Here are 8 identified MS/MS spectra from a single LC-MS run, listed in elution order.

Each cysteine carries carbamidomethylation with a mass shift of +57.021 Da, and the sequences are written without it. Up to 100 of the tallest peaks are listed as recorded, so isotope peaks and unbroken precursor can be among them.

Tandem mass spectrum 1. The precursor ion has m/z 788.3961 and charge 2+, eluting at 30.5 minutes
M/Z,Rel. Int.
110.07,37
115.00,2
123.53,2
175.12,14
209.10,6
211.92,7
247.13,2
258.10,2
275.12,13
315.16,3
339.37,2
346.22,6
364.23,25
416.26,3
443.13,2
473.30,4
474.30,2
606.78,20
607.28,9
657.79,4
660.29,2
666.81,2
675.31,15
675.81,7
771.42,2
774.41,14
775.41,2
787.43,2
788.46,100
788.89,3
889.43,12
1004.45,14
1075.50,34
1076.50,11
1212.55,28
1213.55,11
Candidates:
1. ILHHADDTGAEIQR (prob. 0.99)
Matched peaks: 110.07 is imm. H, 1075.50 is y10, 1212.55 is y11, 364.23 is b3, 606.78 is y11^2, 675.31 is y12^2, 774.41 is y7, 1004.45 is y9, 175.12 is y1, 275.12 is internal HH, 889.43 is y8, 1076.50 is y10 13C, 1213.55 is y11 13C, 607.28 is y11^2 13C, 675.81 is y12^2 13C, 209.10 is internal HA, 346.22 is b3-H2O, 416.26 is y3, 775.41 is y7 13C, 247.13 is internal HH-CO

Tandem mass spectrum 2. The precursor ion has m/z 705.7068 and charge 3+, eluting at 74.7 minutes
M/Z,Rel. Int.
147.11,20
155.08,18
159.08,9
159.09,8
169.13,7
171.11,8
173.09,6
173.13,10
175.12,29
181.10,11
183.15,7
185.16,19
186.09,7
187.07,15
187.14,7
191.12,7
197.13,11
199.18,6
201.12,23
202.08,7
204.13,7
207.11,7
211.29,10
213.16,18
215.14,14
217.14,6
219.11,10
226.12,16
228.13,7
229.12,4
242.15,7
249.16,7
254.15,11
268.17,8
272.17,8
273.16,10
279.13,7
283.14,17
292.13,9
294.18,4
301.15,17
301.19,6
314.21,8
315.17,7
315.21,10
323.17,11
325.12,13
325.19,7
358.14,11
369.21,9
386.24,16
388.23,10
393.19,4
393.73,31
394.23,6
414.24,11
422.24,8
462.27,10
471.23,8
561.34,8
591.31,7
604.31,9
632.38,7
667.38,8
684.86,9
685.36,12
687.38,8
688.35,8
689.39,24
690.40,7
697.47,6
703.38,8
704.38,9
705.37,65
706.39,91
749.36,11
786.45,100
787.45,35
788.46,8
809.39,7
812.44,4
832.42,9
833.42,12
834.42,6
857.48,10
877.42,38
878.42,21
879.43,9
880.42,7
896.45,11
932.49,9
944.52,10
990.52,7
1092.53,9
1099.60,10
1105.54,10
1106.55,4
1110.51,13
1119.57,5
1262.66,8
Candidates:
1. LSGGVPGVSVSGSSSAPGAVSSIR (prob. 0.99)
Matched peaks: 786.45 is y8, 787.45 is y8 13C, 393.73 is y8^2, 175.12 is y1, 689.39 is y7, 201.12 is b2, 301.15 is internal SGGV, 226.12 is internal APG, 386.24 is a5, 414.24 is b5, 254.15 is internal GVP, 173.13 is a2, 462.27 is y4, 944.52 is y10, 857.48 is y9, 561.34 is y5, 788.46 is y8 13C2, 667.38 is b8, 228.13 is internal GAV, 315.17 is b4, 202.08 is internal SGG, 632.38 is y6, 325.19 is internal PGAV, 690.40 is y7 13C, 394.23 is y8^2 13C

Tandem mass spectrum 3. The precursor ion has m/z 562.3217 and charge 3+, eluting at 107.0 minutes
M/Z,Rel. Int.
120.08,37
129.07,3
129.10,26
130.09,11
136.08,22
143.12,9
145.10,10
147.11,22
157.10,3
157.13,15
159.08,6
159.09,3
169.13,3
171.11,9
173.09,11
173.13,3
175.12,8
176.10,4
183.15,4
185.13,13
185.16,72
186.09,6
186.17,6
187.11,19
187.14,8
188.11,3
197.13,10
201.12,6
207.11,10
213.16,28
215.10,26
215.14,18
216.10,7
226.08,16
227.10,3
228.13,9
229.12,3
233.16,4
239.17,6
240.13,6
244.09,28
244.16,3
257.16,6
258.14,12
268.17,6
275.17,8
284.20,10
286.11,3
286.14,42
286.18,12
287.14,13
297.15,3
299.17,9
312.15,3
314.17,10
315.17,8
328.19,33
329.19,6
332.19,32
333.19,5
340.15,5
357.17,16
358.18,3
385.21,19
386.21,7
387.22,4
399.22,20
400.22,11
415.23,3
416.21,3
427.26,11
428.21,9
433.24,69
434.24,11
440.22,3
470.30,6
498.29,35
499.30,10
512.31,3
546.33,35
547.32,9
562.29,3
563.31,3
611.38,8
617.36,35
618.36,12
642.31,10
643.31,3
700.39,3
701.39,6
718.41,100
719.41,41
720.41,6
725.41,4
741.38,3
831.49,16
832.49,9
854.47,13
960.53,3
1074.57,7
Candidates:
1. IVDVAINEITAITGQK (prob. 0.99)
Matched peaks: 718.41 is y7, 185.16 is a2, 433.24 is y4, 286.14 is internal DVA, 719.41 is y7 13C, 546.33 is y5, 617.36 is y6, 498.29 is b5, 328.19 is b3, 332.19 is y3, 213.16 is b2, 244.09 is internal NE, 129.10 is y1-H2O, 215.10 is internal VD, 147.11 is y1, 187.11 is internal VD-CO, 385.21 is internal VDVA, 215.14 is internal IT, 357.17 is internal INE, 831.49 is y8, 226.08 is internal NE-H2O, 157.13 is internal AI-CO, 854.47 is b8, 185.13 is internal AI, 618.36 is y6 13C, 286.18 is internal ITA, 258.14 is y2-NH3, 173.09 is internal TA, 427.26 is b4, 434.24 is y4 13C, 130.09 is y1-NH3, 400.22 is internal ITGQ, 145.10 is internal TA-CO, 197.13 is internal IT-H2O, 499.30 is b5 13C, 284.20 is internal VAI, 314.17 is internal VDV, 171.11 is internal VA, 547.32 is y5 13C, 832.49 is y8 13C, 428.21 is internal AINE, 228.13 is internal IN, 143.12 is internal VA-CO, 299.17 is internal AIN, 275.17 is y2, 187.14 is internal IT-CO, 611.38 is b6, 315.17 is y3-NH3, 1074.57 is y10, 216.10 is internal NE-CO, 386.21 is internal VDVA 13C, 701.39 is y7-NH3, 186.17 is a2 13C, 257.16 is y2-H2O, 186.09 is internal GQ, 470.30 is a5, 268.17 is internal ITA-H2O, 159.08 is internal TG, 720.41 is y7 13C2, 333.19 is y3 13C, 387.22 is internal TAIT, 725.41 is b7, 960.53 is y9, 700.39 is y7-H2O, 416.21 is y4-NH3, 358.18 is internal INE 13C, 415.23 is y4-H2O, 188.11 is internal VD-CO 13C

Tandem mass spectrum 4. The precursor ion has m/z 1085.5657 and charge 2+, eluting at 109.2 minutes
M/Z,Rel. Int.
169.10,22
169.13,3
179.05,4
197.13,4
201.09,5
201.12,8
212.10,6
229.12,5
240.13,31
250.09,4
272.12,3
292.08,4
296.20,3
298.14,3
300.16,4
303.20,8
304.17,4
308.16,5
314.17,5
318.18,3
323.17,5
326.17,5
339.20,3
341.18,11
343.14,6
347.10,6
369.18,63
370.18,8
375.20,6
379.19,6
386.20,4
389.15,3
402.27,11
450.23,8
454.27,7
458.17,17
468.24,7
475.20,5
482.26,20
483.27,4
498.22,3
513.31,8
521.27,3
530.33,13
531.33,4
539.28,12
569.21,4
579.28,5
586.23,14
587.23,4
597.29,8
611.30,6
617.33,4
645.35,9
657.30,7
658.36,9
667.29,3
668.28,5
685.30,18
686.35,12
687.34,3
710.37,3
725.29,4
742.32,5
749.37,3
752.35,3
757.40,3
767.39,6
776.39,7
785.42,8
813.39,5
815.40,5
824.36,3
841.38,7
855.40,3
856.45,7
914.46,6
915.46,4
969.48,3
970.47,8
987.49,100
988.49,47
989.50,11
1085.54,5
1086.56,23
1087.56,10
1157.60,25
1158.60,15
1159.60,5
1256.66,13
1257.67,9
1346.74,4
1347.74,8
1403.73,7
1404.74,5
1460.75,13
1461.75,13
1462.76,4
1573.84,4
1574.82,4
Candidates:
1. EVPAAELGFVAVPNMDQVGVK (prob. 0.99)
Matched peaks: 987.49 is y9, 369.18 is internal PAAE, 988.49 is y9 13C, 240.13 is internal PAA, 1157.60 is y11, 482.26 is internal PAAEL, 685.30 is internal PNMDQV, 458.17 is internal PNMD, 1158.60 is y11 13C, 586.23 is internal PNMDQ, 1460.75 is y14, 1461.75 is y14 13C, 1256.66 is y12, 530.33 is y5, 539.28 is internal PAAELG, 989.50 is y9 13C2, 402.27 is y4, 645.35 is y6, 1257.67 is y12 13C, 370.18 is internal PAAE 13C, 970.47 is y9-NH3, 303.20 is y3, 450.23 is b5-H2O, 597.29 is b6, 201.12 is a2, 776.39 is y7, 468.24 is b5, 1403.73 is y13, 914.46 is b9, 379.19 is b4-H2O, 767.39 is b8, 375.20 is internal GFVA, 343.14 is internal PNM, 314.17 is internal AEL, 1404.74 is y13 13C, 1159.60 is y11 13C2, 308.16 is b3-H2O, 579.28 is b6-H2O, 229.12 is b2, 326.17 is b3, 587.23 is internal PNMDQ 13C, 483.27 is internal PAAEL 13C, 1462.76 is y14 13C2, 1573.84 is y15, 300.16 is internal ELG, 915.46 is b9 13C, 531.33 is y5 13C, 304.17 is internal GFV, 710.37 is b7, 272.12 is internal AAE, 969.48 is y9-H2O, 339.20 is internal VPAA, 318.18 is internal LGF

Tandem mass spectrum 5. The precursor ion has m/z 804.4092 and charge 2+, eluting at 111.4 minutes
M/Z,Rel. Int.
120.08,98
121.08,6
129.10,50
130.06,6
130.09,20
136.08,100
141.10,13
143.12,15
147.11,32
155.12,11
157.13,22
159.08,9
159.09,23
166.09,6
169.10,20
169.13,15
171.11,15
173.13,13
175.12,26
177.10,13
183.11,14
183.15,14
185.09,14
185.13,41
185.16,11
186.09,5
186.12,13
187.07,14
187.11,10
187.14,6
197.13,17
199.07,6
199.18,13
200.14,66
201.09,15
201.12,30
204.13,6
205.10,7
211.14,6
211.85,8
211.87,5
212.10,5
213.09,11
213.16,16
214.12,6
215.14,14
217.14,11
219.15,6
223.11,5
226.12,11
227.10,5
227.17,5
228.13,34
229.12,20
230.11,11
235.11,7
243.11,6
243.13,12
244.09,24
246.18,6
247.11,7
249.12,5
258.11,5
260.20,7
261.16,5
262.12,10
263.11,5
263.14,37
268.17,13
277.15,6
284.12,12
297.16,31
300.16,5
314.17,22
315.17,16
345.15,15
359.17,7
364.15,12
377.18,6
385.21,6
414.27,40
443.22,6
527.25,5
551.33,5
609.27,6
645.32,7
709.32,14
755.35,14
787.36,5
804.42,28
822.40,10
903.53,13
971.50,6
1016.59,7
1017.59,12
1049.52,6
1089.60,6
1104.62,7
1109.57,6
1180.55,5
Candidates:
1. NISLMNLLTM(ox)EQGK (prob. 0.99)
Matched peaks: 200.14 is a2, 129.10 is y1-H2O, 228.13 is b2, 147.11 is y1, 297.16 is b3-H2O, 130.09 is y1-NH3, 315.17 is b3, 709.32 is y6, 186.12 is y2-H2O, 822.40 is y7, 187.11 is y2-NH3, 645.32 is y6-CH4SO, 443.22 is y4-H2O, 204.13 is y2, 1049.52 is y9, 1180.55 is y10

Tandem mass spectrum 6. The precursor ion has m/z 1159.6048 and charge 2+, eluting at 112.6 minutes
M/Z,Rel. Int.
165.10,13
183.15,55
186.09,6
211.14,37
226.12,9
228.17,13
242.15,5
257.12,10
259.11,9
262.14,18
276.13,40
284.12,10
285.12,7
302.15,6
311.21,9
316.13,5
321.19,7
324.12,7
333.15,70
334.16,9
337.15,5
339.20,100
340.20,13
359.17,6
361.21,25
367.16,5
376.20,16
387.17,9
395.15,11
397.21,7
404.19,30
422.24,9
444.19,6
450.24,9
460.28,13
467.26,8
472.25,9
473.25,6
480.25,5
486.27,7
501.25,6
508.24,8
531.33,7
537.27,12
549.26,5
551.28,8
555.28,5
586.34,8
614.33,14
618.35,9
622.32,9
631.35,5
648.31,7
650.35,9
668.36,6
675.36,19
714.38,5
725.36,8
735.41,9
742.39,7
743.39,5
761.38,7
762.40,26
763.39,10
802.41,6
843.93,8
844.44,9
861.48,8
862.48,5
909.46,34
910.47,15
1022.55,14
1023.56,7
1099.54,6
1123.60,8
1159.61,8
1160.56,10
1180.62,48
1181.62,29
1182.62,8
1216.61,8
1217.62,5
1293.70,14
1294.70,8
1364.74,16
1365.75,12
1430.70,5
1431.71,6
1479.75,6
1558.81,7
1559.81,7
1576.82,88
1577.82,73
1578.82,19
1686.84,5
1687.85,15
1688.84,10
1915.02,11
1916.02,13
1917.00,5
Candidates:
1. FQGAPIQPDAIGTIFSGSAVVDK (prob. 0.99)
Matched peaks: 339.20 is internal PIQ, 1576.82 is y16, 1577.82 is y16 13C, 333.15 is b3, 183.15 is internal PI-CO, 1180.62 is y12, 276.13 is b2, 211.14 is internal PI, 909.46 is y9, 404.19 is b4, 1181.62 is y12 13C, 762.40 is y8, 361.21 is y3, 675.36 is y7, 1578.82 is y16 13C2, 262.14 is y2, 1364.74 is y14, 376.20 is a4, 1687.85 is y17-NH3, 910.47 is y9 13C, 614.33 is b6, 1293.70 is y13, 1022.55 is y10, 460.28 is y4, 340.20 is internal PIQ 13C, 1916.02 is y19 13C, 1365.75 is y14 13C, 1915.02 is y19, 257.12 is internal QGA, 284.12 is internal PDA, 763.39 is y8 13C, 844.44 is y17-NH3^2, 387.17 is b4-NH3, 226.12 is internal QP, 618.35 is y6, 259.11 is b2-NH3, 622.32 is internal PIQPDA, 334.16 is b3 13C, 586.34 is a6, 551.28 is internal PIQPD, 843.93 is y17-H2O^2, 1123.60 is y11, 1294.70 is y13 13C, 725.36 is b7-NH3, 1182.62 is y12 13C2, 1159.61 is parent^2, 742.39 is b7, 1558.81 is y16-H2O, 397.21 is internal PDAI, 1559.81 is y16-H2O 13C, 1023.56 is y10 13C, 186.09 is internal QG, 1479.75 is y15, 316.13 is b3-NH3, 743.39 is b7 13C, 242.15 is internal IQ, 555.28 is internal PDAIGT

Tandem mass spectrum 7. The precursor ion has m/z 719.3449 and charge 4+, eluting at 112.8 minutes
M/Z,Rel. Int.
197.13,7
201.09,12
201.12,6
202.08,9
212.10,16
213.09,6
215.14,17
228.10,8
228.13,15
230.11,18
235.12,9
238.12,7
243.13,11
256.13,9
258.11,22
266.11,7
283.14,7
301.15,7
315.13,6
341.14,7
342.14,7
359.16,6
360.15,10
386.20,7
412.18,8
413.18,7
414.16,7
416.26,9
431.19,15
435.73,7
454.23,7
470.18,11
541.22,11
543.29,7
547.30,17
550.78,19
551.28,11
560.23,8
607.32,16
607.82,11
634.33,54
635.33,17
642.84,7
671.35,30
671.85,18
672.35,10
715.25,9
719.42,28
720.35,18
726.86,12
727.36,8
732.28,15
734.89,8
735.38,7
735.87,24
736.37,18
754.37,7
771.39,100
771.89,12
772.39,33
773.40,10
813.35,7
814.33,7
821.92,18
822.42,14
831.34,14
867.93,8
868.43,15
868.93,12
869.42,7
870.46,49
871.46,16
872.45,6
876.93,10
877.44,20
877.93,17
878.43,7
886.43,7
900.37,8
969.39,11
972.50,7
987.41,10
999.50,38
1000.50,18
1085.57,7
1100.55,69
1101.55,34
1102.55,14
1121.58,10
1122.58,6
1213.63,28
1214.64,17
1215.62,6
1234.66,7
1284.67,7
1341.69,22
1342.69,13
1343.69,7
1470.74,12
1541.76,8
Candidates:
1. ASSNAEDGVSSVQTAEGALTEVHSMLQR (prob. 0.99)
Matched peaks: 771.39 is y6, 1100.55 is y9, 634.33 is y5, 870.46 is y7, 999.50 is y8, 1101.55 is y9 13C, 772.39 is y6 13C, 671.35 is y12^2, 1213.63 is y10, 735.87 is y13^2, 258.11 is internal AEG, 1341.69 is y12, 877.44 is y16-NH3^2, 550.78 is y9^2, 671.85 is y12^2 13C, 821.92 is y15^2, 230.11 is internal QT, 1000.50 is y8 13C, 736.37 is y13^2 13C, 1214.64 is y10 13C, 877.93 is y16-NH3^2 13C, 547.30 is y4, 215.14 is internal LT, 635.33 is y5 13C, 212.10 is internal QT-H2O, 871.46 is y7 13C, 607.32 is y10^2, 431.19 is b5, 228.13 is internal VQ, 732.28 is b8, 831.34 is b9, 1102.55 is y9 13C2, 822.42 is y15^2 13C, 1342.69 is y12 13C, 201.09 is internal AE, 726.86 is y13-H2O^2, 1470.74 is y13, 551.28 is y9^2 13C, 607.82 is y10^2 13C, 987.41 is b11-H2O, 876.93 is y16-H2O^2, 773.40 is y6 13C2, 360.15 is b4, 672.35 is y12^2 13C2, 416.26 is y3, 715.25 is b8-NH3, 202.08 is internal SN, 727.36 is y13-H2O^2 13C, 228.10 is b3-H2O, 900.37 is b10-H2O, 1541.76 is y14, 560.23 is b6, 642.84 is y11^2, 197.13 is internal LT-H2O, 814.33 is b9-NH3, 878.43 is y16-NH3^2 13C2, 386.20 is y6^2, 1284.67 is y11, 413.18 is b5-H2O, 342.14 is b4-H2O, 414.16 is b5-NH3, 1343.69 is y12 13C2, 754.37 is y6-NH3, 435.73 is y7^2, 301.15 is internal QTA, 283.14 is internal QTA-H2O, 315.13 is internal NAE, 359.16 is internal DGVS

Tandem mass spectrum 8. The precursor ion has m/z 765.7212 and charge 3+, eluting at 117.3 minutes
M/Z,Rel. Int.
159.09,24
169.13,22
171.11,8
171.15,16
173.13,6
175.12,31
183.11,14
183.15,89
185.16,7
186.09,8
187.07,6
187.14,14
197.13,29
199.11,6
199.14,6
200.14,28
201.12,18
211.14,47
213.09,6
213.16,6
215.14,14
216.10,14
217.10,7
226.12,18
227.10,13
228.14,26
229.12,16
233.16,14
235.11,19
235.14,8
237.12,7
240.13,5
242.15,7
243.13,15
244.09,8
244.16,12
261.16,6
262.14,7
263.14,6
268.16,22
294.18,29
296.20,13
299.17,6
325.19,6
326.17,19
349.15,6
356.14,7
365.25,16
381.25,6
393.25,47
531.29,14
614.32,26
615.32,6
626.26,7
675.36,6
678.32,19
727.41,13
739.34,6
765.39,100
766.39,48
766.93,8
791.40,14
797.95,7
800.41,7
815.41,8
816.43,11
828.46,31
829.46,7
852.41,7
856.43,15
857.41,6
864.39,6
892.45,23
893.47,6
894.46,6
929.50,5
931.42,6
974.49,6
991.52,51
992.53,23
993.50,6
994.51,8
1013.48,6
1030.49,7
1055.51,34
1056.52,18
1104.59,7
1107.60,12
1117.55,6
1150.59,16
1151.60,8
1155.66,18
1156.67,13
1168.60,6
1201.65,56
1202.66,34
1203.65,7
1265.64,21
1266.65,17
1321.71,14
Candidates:
1. GSMFNTPPVVPIYTLM(ox)ENLR (prob. 0.90)
Matched peaks: 1201.65 is y10-CH4SO, 991.52 is y8-CH4SO, 1055.51 is y8, 175.12 is y1, 614.32 is y5-CH4SO, 992.53 is y8-CH4SO 13C, 892.45 is y7, 1265.64 is y10, 678.32 is y5, 1056.52 is y8 13C, 1266.65 is y10 13C, 1150.59 is y9-H2O, 791.40 is y6, 531.29 is y4, 1151.60 is y9-H2O 13C, 1104.59 is y9-CH4SO, 1030.49 is b10, 931.42 is b9, 1013.48 is b10-NH3, 615.32 is y5-CH4SO 13C, 1168.60 is y9

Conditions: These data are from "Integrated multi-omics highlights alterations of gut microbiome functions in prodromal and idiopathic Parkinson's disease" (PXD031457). Digestion: trypsin. Acquired on Q Exactive HF.